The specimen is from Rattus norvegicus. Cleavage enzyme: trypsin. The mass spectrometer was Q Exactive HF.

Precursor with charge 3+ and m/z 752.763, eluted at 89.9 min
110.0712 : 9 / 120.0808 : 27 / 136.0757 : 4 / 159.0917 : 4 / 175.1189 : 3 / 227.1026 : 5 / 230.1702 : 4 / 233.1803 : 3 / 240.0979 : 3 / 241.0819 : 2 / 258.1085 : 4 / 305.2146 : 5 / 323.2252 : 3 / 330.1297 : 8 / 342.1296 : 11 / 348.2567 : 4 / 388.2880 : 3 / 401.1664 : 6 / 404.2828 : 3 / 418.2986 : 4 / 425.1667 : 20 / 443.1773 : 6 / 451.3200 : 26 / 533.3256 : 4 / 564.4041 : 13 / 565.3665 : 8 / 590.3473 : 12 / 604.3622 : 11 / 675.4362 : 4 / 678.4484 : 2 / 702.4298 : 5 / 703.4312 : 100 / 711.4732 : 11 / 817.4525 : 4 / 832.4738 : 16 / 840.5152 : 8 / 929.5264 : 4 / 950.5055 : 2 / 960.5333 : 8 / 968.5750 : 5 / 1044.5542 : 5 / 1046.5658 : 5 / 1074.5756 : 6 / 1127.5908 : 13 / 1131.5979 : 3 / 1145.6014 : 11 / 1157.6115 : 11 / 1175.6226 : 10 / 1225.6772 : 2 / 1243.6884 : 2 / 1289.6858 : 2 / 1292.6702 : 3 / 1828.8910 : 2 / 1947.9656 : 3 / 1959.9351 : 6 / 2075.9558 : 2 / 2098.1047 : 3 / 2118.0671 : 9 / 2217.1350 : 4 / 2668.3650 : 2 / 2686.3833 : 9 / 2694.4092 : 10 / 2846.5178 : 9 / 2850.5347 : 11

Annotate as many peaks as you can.
- 451.3200: y1+
- 564.4041: y2+
- 711.4732: y3+
- 840.5152: y4+
- 968.5750: y5+
- 404.2828: b1+
- 533.3256: b2+
- 604.3622: b3+
- 703.4312: b4+
- 832.4738: b5+
- 960.5333: b6+
- 1074.5756: b7+
- 1175.6226: b8+
- 1157.6115: b8-H2O+
- 675.4362: a4+
- 240.0979: EQ-H2O internal
- 258.1085: EQ internal
- 120.0808: imm. F
- 305.2146: intact tag

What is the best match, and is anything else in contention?
(+304.21)-VEAVEQNTLQEFLK(+304.21), firm